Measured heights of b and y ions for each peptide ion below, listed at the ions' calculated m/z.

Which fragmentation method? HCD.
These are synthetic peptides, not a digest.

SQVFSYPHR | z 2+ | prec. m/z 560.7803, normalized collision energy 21
175.119 → 7 [y1]
216.098 → 100 [b2]
312.178 → 3 [y2]
315.166 → 48 [b3]
403.701 → 2 [y6²⁺]
409.231 → 31 [y3]
453.235 → 19 [y7²⁺]
462.235 → 8 [b4]
517.264 → 4 [y8²⁺]
549.267 → 9 [b5]
572.294 → 15 [y4]
659.326 → 31 [y5]
712.330 → 3 [b6]
806.394 → 57 [y6]
905.463 → 43 [y7]
946.442 → 3 [b8]

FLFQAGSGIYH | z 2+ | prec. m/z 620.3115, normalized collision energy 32
156.077 → 66 [y1]
261.160 → 87 [b2]
319.140 → 82 [y2]
408.228 → 7 [b3]
432.224 → 4 [y3]
489.246 → 17 [y4]
490.235 → 5 [y9²⁺]
536.287 → 4 [b4]
576.278 → 11 [y5]
607.324 → 3 [b5]
633.299 → 62 [y6]
704.336 → 100 [y7]
832.395 → 16 [y8]
979.463 → 61 [y9]
1092.547 → 6 [y10]

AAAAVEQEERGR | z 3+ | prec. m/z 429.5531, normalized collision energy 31
143.081 → 26 [b2]
175.119 → 5 [y1]
214.119 → 9 [b3]
232.140 → 2 [y2]
259.146 → 2 [y4²⁺]
285.156 → 1 [b4]
387.696 → 9 [y6²⁺]
388.242 → 2 [y3]
452.218 → 19 [y7²⁺]
501.752 → 38 [y8²⁺]
517.284 → 2 [y4]
537.270 → 54 [y9²⁺]
572.789 → 100 [y10²⁺]
608.307 → 21 [y11²⁺]

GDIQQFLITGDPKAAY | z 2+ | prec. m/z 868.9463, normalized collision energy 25
286.140 → 26 [b3]
414.198 → 18 [b4]
542.257 → 22 [b5]
664.330 → 32 [y6]
689.325 → 38 [b6]
721.352 → 74 [y7]
726.380 → 8 [y13²⁺]
802.409 → 44 [b7]
822.399 → 100 [y8]
915.493 → 26 [b8]
935.483 → 58 [y9]
1016.541 → 14 [b9]
1048.567 → 50 [y10]
1073.563 → 6 [b10]
1195.636 → 44 [y11]
1323.694 → 22 [y12]

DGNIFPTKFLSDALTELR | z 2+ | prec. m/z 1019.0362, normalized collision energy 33
173.056 → 3 [b2]
175.119 → 6 [y1]
287.099 → 57 [b3]
288.203 → 11 [y2]
400.183 → 19 [b4]
417.246 → 2 [y3]
509.282 → 1 [y9²⁺]
518.293 → 4 [y4]
547.251 → 4 [b5]
631.377 → 3 [y5]
646.864 → 8 [y11²⁺]
697.388 → 3 [y12²⁺]
702.414 → 29 [y6]
745.914 → 25 [y13²⁺]
817.441 → 6 [y7]
819.448 → 23 [y14²⁺]
875.991 → 2 [y15²⁺]
904.473 → 18 [y8]
961.523 → 7 [y17²⁺]
1017.557 → 21 [y9]
1020.515 → 3 [b9]
1164.626 → 39 [y10]
1292.721 → 12 [y11]
1335.658 → 2 [b12]
1393.769 → 12 [y12]
1490.821 → 100 [y13]
1637.890 → 20 [y14]
1750.974 → 1 [y15]

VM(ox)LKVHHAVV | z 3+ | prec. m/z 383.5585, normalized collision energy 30
118.086 → 100 [y1]
217.155 → 12 [y2]
247.111 → 57 [b2]
360.195 → 9 [b3]
362.712 → 2 [b6²⁺]
395.240 → 5 [y7²⁺]
425.251 → 7 [y4]
431.242 → 63 [b7²⁺]
451.782 → 6 [y8²⁺]
466.760 → 100 [b8²⁺]
488.290 → 4 [b4]
516.295 → 15 [b9²⁺]
525.300 → 8 [y9²⁺]
562.310 → 4 [y5]
587.359 → 6 [b5]
661.378 → 4 [y6]
724.417 → 18 [b6]
789.473 → 3 [y7]
932.513 → 2 [b8]

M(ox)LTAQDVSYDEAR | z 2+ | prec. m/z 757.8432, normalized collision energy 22
175.119 → 5 [y1]
246.156 → 11 [y2]
261.127 → 84 [b2]
362.174 → 42 [b3]
375.199 → 11 [y3]
433.212 → 16 [b4]
490.226 → 16 [y4]
561.270 → 21 [b5]
627.784 → 11 [y11²⁺]
653.289 → 21 [y5]
676.297 → 21 [b6]
740.321 → 100 [y6]
775.365 → 21 [b7]
839.389 → 26 [y7]
954.416 → 53 [y8]
1082.475 → 42 [y9]
1153.512 → 47 [y10]
1254.560 → 58 [y11]

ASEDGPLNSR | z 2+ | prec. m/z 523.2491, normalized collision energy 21
159.076 → 37 [b2]
175.119 → 6 [y1]
262.151 → 32 [y2]
288.119 → 12 [b3]
293.669 → 5 [y5²⁺]
322.180 → 5 [y6²⁺]
376.194 → 37 [y3]
379.693 → 4 [y7²⁺]
403.146 → 42 [b4]
444.215 → 70 [y8²⁺]
460.167 → 20 [b5]
487.731 → 45 [y9²⁺]
489.278 → 4 [y4]
586.331 → 56 [y5]
643.352 → 87 [y6]
670.304 → 8 [b7]
758.379 → 100 [y7]
784.347 → 7 [b8]
887.422 → 43 [y8]
974.454 → 3 [y9]

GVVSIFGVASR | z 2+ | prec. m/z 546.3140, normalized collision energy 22
157.097 → 9 [b2]
175.119 → 1 [y1]
256.166 → 16 [b3]
262.151 → 2 [y2]
333.188 → 7 [y3]
343.198 → 20 [b4]
418.735 → 1 [y8²⁺]
432.257 → 2 [y4]
456.282 → 27 [b5]
468.269 → 36 [y9²⁺]
489.278 → 23 [y5]
603.350 → 5 [b6]
636.346 → 100 [y6]
749.430 → 28 [y7]
759.440 → 1 [b8]
830.477 → 1 [b9]
836.462 → 40 [y8]
935.531 → 9 [y9]